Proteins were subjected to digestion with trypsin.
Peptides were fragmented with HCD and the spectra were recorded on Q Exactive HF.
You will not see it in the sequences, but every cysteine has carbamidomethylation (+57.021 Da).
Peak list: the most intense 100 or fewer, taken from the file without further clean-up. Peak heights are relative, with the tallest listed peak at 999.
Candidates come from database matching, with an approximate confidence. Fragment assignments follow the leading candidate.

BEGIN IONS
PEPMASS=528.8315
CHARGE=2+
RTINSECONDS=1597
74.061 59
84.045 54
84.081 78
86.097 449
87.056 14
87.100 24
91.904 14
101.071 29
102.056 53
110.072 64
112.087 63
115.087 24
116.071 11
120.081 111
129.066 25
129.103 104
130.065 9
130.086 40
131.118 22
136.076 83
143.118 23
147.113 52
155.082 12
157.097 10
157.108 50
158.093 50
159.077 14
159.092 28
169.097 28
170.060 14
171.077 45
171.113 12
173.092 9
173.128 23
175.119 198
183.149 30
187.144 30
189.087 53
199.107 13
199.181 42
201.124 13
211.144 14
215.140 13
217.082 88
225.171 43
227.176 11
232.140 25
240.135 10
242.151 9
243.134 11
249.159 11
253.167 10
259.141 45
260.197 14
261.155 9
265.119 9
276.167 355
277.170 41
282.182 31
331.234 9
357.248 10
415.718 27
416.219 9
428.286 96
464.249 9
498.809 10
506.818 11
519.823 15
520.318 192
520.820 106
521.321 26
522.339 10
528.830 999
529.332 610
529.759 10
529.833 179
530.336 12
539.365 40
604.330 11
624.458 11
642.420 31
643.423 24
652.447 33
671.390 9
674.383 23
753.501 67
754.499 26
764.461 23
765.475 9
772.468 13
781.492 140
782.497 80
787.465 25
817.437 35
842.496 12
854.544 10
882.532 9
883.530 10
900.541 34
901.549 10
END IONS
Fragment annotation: 74.061 imm. T | 84.045 imm. E-H2O | 86.097 imm. L/I | 87.100 imm. L/I M+1 | 102.056 imm. E | 112.087 imm. R-NH3 | 129.103 internal GV-CO | 143.118 internal LG-CO | 157.097 internal GV | 157.108 y(1)-H2O | 158.093 y(1)-NH3 | 171.113 internal LG | 175.119 y(1) | 199.181 internal LL-CO | 215.140 internal LE-CO | 227.176 internal LL | 243.134 internal LE | 253.167 b(2)-NH3 | 259.141 y(2)-NH3 | 276.167 y(2) | 277.170 y(2) M+1 | 519.823 precursor-H2O++ | 520.318 precursor-NH3++ | 520.820 precursor-NH3++ M+1 | 521.321 precursor-NH3++ M+2 | 522.339 b(5)-NH3 | 528.830 precursor++ | 529.332 precursor++ M+1 | 529.833 precursor++ M+2 | 530.336 precursor++ M+3 | 539.365 b(5) | 624.458 a(6) | 652.447 b(6) | 674.383 y(6) | 753.501 a(7) | 754.499 a(7) M+1 | 764.461 b(7)-NH3 | 781.492 b(7) | 782.497 b(7) M+1 | 787.465 y(7) | 854.544 a(8) | 882.532 b(8) | 883.530 y(8)-NH3 | 900.541 y(8) | 901.549 y(8) M+1
Peptide call: RLLGVLETR
Match confidence: 0.99
PTMs: none
Molecular formula: C46H85N15O13
Mass error: +3.1 ppm
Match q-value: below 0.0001
Observed mass: 1055.648 Da
Stretches of unproven order: G4-V5